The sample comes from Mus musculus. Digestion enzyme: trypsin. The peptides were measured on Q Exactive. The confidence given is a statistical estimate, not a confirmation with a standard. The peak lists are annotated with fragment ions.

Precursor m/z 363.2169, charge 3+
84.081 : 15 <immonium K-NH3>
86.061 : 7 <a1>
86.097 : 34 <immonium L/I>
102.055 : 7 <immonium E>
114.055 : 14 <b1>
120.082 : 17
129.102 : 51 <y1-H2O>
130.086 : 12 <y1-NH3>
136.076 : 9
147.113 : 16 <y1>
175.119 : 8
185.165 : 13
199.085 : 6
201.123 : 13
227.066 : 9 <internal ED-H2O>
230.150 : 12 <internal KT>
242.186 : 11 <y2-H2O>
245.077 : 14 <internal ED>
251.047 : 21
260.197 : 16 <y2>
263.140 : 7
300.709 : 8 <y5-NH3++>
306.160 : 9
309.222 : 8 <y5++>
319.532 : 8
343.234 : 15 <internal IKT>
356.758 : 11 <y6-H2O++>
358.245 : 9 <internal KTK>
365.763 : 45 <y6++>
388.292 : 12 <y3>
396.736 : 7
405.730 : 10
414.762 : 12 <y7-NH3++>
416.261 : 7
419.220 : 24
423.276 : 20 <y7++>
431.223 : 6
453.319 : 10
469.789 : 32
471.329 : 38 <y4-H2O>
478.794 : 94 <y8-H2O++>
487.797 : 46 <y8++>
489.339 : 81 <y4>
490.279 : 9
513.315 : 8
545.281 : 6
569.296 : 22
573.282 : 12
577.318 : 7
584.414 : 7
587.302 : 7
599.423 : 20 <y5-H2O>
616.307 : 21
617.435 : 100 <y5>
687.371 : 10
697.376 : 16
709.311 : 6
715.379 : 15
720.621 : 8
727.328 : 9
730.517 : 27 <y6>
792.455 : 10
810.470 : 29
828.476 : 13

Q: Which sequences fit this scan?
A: [Acetyl]-AEDIKTKIK
How sure: 0.99

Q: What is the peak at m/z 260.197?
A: What appears at m/z 260.197 is y2, namely the last 2 residues (IK), charge 1+.

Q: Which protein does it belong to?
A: Cytochrome c oxidase subunit 6B1 (Cox6b1, P56391), residues 2 to 10.

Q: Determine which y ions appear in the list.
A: y1, y2, y3, y4, y5, y6, y7 and y8.

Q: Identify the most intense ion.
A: The ion at m/z 617.435 is y5, corresponding to the last 5 residues (KTKIK), charge 1+.